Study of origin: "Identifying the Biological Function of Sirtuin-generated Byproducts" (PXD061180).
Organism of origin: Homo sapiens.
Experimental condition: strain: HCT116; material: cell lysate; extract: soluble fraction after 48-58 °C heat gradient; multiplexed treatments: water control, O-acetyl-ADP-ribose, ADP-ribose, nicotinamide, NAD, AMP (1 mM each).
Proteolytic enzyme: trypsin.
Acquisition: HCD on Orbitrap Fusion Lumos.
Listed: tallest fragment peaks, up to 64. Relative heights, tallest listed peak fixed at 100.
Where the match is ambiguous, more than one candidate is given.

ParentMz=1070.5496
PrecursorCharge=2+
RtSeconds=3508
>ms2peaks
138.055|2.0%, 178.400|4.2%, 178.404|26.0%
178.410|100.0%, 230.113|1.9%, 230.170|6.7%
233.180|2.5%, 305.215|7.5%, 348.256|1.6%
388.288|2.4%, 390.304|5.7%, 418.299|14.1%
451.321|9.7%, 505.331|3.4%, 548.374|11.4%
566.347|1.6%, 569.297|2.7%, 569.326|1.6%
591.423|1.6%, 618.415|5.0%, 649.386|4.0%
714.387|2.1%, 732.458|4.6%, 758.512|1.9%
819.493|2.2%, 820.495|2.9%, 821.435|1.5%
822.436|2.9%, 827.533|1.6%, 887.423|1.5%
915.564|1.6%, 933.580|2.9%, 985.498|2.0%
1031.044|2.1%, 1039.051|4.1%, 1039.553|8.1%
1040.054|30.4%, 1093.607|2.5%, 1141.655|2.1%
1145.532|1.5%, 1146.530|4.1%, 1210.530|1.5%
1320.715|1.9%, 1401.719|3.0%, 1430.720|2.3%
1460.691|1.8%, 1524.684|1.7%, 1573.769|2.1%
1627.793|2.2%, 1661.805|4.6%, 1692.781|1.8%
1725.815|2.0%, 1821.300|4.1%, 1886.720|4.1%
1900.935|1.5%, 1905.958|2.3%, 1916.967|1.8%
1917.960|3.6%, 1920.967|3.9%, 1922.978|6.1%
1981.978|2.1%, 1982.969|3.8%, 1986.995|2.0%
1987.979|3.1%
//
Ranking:
1) (+304.21)-ISLNSLC(+57.02)YGDM(+15.99)DK(+304.21) (0.90)
Formula: C79[13C]14H152N18[15N]4O30S2; Monoisotopic mass: 2139.0837 Da; Mass error: +0.4 ppm; Cleavages seen: 7 of 12; Neutral mass: 2139.085 Da
Interpreted peaks:
- b1, 418.299
- y1, 451.321
- whole tag, 305.215
- a1, 390.304
- b3, 618.415
- b4, 732.458
- y3-64, 649.386
- b2, 505.331
- b5, 819.493
- y2, 566.347
- y5-64, 821.435